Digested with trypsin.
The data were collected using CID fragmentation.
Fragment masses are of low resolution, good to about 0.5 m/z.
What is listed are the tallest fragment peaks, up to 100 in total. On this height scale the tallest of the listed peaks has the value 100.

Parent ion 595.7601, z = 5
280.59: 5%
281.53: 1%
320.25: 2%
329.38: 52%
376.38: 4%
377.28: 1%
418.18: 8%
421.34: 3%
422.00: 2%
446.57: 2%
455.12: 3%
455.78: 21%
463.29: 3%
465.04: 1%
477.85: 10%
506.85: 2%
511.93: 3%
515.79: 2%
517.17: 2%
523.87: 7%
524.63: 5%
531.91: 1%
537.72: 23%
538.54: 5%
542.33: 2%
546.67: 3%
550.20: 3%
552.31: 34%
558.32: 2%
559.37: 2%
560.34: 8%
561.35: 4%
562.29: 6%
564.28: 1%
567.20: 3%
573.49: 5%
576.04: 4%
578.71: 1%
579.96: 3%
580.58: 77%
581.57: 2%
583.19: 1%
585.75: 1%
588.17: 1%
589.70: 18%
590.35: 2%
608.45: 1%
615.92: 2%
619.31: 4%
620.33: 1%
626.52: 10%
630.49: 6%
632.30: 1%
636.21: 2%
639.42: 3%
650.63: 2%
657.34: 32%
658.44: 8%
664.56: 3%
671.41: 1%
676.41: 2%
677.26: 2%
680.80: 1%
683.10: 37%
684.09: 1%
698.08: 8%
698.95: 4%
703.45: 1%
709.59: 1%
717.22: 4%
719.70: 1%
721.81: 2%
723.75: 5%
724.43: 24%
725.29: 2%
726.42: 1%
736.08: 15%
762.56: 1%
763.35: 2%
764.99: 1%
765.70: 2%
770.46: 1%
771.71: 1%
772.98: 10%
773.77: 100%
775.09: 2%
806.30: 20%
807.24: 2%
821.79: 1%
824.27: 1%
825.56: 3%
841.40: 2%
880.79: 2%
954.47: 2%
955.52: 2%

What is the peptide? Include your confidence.
[TMT6plex]-VK[TMT6plex]LEGHELPADLPPHLIPPSK[TMT6plex], very strong

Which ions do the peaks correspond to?
773.77 [b17+++]; 329.38 [b1 or y4++]; 683.10 [b8++ or y17+++]; 657.34 [y4]; 537.72 [y13+++]; 806.30 [y13++]; 736.08 [b16+++]; 626.52 [b7++]; 698.08 [b15+++]; 560.34 [y3]; 376.38 [y1]; 463.29 [y2]; 664.56 [y10++]; 639.42 [y4-H2O]; 377.28 [y1 isotope]